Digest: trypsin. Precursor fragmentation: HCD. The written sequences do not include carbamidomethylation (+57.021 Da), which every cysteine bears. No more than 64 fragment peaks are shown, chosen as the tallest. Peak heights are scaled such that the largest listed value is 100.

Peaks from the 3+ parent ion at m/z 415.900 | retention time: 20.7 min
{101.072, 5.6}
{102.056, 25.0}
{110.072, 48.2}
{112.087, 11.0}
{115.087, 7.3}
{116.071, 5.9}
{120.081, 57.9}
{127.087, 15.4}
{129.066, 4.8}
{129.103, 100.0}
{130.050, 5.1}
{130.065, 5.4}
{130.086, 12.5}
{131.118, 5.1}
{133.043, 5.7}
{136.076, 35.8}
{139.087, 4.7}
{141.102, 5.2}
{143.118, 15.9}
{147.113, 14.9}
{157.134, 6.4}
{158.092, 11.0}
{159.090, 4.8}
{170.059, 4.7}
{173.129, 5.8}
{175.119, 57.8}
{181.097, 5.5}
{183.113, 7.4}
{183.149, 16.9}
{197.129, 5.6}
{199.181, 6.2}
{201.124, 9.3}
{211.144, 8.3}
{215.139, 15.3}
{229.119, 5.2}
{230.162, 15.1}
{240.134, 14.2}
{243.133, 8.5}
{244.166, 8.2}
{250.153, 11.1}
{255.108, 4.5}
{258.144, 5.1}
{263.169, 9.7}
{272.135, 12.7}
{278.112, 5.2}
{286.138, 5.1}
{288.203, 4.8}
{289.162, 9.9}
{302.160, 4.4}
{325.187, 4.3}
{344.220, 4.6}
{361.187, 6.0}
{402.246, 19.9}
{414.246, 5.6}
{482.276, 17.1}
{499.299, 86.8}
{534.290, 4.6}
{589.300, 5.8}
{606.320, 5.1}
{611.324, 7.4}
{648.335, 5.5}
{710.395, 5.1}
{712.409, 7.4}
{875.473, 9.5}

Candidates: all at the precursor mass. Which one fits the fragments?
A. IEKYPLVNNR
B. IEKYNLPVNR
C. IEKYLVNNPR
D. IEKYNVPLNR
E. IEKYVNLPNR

(D)
The matched b and y ions number 6 for A, 7 for B, 5 for C, 10 for D and 8 for E.

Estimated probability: 90%
Fragment matches:
  499.299 y4
  175.119 y1
  136.076 Imm-Y
  102.056 Imm-E
  402.246 y3
  482.276 y4-NH3
  215.139 a2
  272.135 y2-NH3
  250.153 y4 2+
  158.092 y1-NH3
  112.087 Imm-R-NH3
  289.162 y2
  875.473 y7
  243.133 b2
  712.409 y6
  648.335 b5
  534.290 b4
  325.187 internal-PLN